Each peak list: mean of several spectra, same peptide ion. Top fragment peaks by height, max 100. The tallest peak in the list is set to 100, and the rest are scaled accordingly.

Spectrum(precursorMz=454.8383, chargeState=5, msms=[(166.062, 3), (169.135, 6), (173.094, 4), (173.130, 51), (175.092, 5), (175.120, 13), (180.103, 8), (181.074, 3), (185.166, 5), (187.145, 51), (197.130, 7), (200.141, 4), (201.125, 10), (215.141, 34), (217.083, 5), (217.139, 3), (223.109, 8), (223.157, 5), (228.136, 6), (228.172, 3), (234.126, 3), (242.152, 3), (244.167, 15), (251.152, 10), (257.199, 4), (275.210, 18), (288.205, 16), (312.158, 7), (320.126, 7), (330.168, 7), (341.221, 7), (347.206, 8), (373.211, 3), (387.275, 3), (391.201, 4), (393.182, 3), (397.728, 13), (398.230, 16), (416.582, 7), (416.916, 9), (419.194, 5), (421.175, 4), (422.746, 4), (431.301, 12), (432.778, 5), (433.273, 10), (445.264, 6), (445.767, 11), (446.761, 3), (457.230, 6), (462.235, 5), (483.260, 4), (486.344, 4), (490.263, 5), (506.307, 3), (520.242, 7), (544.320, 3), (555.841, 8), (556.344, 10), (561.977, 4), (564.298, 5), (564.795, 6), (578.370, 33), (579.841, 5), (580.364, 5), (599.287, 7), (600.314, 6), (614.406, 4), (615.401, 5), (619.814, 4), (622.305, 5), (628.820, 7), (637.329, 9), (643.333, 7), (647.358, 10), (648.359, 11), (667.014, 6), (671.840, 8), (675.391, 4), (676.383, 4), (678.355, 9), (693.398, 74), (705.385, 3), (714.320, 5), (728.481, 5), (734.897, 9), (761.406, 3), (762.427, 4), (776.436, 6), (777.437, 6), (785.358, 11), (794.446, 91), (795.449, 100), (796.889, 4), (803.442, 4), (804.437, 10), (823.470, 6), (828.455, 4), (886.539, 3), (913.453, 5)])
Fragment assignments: 175.120 = y(1) +R, 347.206 = y(3) +AT, 462.235 = y(4) +D, 599.287 = y(5) +H, 714.320 = y(6) +D, 785.358 = y(7) +A, 393.182 = y(7)(2+), 913.453 = y(8) +K, 457.230 = y(8)(2+), 564.298 = y(10)(2+) +TL, 628.820 = y(11)(2+) +E, 678.355 = y(12)(2+) +V, 734.897 = y(13)(2+) +L, 490.263 = y(13)(3+), 561.977 = y(15)(3+) +SK, 600.314 = y(16)(3+) +D, 643.333 = y(17)(3+) +E, 667.014 = y(18)(3+) +A, 201.125 = b(2) +SL, 223.109 = y(4)-NH3(2+), 619.814 = y(11)-H2O(2+), 173.130 = a(2), 244.167 = a(3), 312.158 = internal VET-H2O, 330.168 = internal VET, 564.795 = y(10)(2+) iso1
First choice: SLAAEDSKLVETLKADHDATR
Confidence: 99%
Monoisotopic mass: 2269.1550 Da | Matched intensity: 22% | Protein match: 2',3'-cyclic-nucleotide 2'-phosphodiesterase/3'-nucleotidase (cpdB, P08331) | Organism: Escherichia coli | Residues whose order the peaks leave open: S1-L2, S7-K8, T12-L13, A19-T20

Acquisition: Sample origin: Escherichia coli. For these spectra the fragmentation method was HCD.